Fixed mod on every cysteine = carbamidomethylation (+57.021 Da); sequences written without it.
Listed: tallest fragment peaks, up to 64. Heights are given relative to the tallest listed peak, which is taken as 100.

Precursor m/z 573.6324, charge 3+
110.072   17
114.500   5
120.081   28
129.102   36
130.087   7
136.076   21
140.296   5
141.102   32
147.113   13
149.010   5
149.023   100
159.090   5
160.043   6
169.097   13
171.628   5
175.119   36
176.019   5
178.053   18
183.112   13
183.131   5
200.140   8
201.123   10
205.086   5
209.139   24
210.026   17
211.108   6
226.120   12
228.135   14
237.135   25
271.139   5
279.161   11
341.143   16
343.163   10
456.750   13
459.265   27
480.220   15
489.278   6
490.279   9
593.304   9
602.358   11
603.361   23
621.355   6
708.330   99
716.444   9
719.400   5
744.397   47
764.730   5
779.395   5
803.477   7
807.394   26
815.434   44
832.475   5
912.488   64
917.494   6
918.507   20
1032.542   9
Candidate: HVGADLDVPAGDIGVGAR
Match confidence: secure
Modifications: none
Molecular formula: C73H119N23O25
Mass error: +0.4 ppm
Bonds covered: 9 of 17
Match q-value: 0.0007
Neutral mass: 1717.875 Da
What each peak is:
110.072  imm H
141.102  internal-PA-CO
169.097  internal-PA
175.119  y1
209.139  a2
226.120  internal-PAG
228.135  internal-VGA
237.135  b2
341.143  internal-PAGD
343.163  internal-VGAD
456.750  y10++
459.265  y5
480.220  b5
593.304  b6
708.330  b7
744.397  y8
807.394  b8
815.434  y9
912.488  y10

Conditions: Digestion enzyme: trypsin. Spectra from Orbitrap Fusion. Where isotope peaks gave a fragment's charge, it was converted to its singly charged m/z.